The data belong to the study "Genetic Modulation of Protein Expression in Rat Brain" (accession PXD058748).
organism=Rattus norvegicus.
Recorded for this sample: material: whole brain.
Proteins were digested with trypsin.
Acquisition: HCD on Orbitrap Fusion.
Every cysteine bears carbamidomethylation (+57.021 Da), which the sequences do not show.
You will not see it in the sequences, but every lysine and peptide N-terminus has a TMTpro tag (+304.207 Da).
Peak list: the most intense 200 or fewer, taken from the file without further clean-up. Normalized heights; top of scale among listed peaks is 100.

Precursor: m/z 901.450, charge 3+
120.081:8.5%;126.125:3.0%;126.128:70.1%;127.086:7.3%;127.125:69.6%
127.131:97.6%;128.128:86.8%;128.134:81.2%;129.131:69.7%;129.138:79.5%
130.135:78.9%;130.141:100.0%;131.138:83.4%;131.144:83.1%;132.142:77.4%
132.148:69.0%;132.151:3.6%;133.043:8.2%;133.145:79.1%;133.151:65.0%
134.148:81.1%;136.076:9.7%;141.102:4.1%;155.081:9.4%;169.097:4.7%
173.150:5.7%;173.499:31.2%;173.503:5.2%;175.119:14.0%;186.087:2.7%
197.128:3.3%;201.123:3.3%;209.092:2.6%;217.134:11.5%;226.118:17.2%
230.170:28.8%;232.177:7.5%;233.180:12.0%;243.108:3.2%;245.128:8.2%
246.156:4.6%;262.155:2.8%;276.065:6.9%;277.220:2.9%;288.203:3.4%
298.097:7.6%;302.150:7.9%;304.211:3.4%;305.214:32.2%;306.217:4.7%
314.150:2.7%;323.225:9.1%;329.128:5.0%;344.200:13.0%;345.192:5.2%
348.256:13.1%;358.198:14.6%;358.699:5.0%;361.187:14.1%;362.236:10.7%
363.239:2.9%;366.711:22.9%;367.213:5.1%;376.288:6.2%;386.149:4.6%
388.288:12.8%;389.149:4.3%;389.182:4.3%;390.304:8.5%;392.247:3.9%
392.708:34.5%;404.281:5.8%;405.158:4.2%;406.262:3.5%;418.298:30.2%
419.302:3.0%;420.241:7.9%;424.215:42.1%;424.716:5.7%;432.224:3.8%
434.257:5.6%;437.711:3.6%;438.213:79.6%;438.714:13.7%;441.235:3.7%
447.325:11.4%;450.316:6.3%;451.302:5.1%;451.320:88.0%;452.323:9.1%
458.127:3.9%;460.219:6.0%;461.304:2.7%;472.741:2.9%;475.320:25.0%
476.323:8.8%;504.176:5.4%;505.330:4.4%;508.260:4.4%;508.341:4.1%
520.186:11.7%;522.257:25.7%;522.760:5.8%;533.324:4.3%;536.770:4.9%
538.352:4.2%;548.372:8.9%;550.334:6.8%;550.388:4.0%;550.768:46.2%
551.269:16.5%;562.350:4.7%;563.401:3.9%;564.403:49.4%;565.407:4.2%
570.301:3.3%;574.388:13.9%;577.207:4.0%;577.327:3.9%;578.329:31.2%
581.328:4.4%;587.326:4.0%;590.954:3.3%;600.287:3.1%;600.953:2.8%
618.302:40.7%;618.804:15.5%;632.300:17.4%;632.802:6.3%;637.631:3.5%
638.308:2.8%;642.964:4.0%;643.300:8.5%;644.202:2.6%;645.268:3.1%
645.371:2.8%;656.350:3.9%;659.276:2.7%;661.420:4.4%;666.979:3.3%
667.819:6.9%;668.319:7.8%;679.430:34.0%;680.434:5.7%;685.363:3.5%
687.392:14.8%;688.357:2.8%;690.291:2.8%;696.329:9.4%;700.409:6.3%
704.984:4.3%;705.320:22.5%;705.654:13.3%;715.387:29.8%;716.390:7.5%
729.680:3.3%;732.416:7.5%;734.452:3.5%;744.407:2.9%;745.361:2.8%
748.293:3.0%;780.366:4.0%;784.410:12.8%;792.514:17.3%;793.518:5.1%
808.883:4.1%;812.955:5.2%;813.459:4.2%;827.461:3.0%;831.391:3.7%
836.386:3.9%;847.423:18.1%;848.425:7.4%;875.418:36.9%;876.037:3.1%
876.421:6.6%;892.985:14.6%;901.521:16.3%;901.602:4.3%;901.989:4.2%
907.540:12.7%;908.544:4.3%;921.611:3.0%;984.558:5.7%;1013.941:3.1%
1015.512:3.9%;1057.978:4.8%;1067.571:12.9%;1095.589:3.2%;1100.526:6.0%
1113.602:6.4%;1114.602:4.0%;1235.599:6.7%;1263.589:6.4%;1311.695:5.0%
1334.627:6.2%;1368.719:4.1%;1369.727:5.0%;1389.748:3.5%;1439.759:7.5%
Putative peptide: LCHCPAGYAGPFCDLDLK
Confidence: 99%
Competing matches: none found
Modifications: only the fixed ones
Molecular formula: C107[13C]14H186N26[15N]4O33S3
Bonds covered: 15 of 17
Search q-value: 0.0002
Protein's organism: Rattus norvegicus
Measured neutral mass: 2701.328 Da
Order taken from the database: P5-A6, P11-F12
Peak identities:
- y1, 451.320
- y2, 564.403
- y3, 679.430
- y4, 792.514
- y5, 907.540
- y6, 1067.571
- y8, 1311.695
- y8 2+, 656.350
- y9, 1368.719
- y10, 1439.759
- b1, 418.298
- b2, 578.329
- b3, 715.387
- b3 2+, 358.198
- b4, 875.418
- b4 2+, 438.213
- b6 2+, 522.257
- b7, 1100.526
- b7 2+, 550.768
- b8, 1263.589
- b8 2+, 632.300
- b9, 1334.627
- b9 2+, 667.819
- b10 2+, 696.329
- y3-H2O, 661.420
- a1, 390.304
- a2, 550.334
- a3, 687.392
- a4, 847.423
- a8, 1235.599
- int GP-CO, 127.086
- int PA-CO, 141.102
- int GP, 155.081
- int PA, 169.097
- int PF-CO, 217.134
- int PAG, 226.118
- int PF, 245.128
- int CD, 276.065
- int CH, 298.097
- int GPF, 302.150
- int CPA, 329.128
- int CPAG, 386.149
- int CDL, 389.149
- int PAGY, 389.182
- int PFC, 405.158
- int CHC, 458.127
- int PAGYA, 460.219
- int CDLD, 504.176
- int PFCD, 520.186
- int PFCDLD, 748.293
- imm(F), 120.081
- imm(C(cam)), 133.043
- imm(Y), 136.076
- cleaved tag, 305.214
- reporter ion, 126.125
- reporter ion, 126.128
- reporter ion, 127.125
- reporter ion, 127.131
- reporter ion, 128.128
- reporter ion, 128.134
- reporter ion, 129.131
- reporter ion, 129.138
- reporter ion, 130.135
- reporter ion, 130.141
- reporter ion, 131.138
- reporter ion, 131.144
- reporter ion, 132.142
- reporter ion, 132.148
- reporter ion, 132.151
- reporter ion, 133.145
- reporter ion, 133.151
- reporter ion, 134.148
- cleaved tag isotope, 306.217
- b3 2+ isotope, 358.699
- b1 isotope, 419.302
- b4 2+ isotope, 438.714
- y1 isotope, 452.323
- b6 2+ isotope, 522.760
- b7 2+ isotope, 551.269
- y2 isotope, 565.407
- b8 2+ isotope, 632.802
- b9 2+ isotope, 668.319
- y3 isotope, 680.434
- b3 isotope, 716.390
- y4 isotope, 793.518
- a4 isotope, 848.425
- b4 isotope, 876.421
- y5 isotope, 908.544
- y9 isotope, 1369.727